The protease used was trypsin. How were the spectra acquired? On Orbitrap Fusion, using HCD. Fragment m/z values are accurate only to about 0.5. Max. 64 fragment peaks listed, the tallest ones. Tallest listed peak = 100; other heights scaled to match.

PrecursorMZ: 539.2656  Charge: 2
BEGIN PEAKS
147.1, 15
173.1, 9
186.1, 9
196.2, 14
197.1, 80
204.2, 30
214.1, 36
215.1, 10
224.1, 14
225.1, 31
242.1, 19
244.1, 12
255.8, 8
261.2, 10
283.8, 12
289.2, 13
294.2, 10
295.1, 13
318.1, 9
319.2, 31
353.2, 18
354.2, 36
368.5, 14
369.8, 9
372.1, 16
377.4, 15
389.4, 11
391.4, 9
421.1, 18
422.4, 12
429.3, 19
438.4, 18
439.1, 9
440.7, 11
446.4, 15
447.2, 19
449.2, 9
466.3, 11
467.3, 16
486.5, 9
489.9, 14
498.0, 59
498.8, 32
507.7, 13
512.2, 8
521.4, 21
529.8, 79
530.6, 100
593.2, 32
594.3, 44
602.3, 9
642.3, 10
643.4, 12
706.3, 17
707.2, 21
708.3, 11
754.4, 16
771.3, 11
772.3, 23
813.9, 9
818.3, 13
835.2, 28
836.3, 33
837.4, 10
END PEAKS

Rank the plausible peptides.
QLEIM[+15.9949]QDGK - secure

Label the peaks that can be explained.
147.1  y_1
186.1  y_2-H2O
204.2  y_2
214.1  a_2
224.1  b_2-H2O or y_4(2+)
225.1  b_2-NH3
242.1  b_2
319.2  y_3
353.2  b_3-H2O
354.2  y_6(2+) or b_3-NH3
447.2  y_4
466.3  b_4-H2O or y_8-H2O(2+)
467.3  b_4-NH3
530.6  parent-H2O(2+)
594.3  y_5
707.2  y_6
708.3  y_6 isotope
836.3  y_7
837.4  y_7 isotope

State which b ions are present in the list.
b2.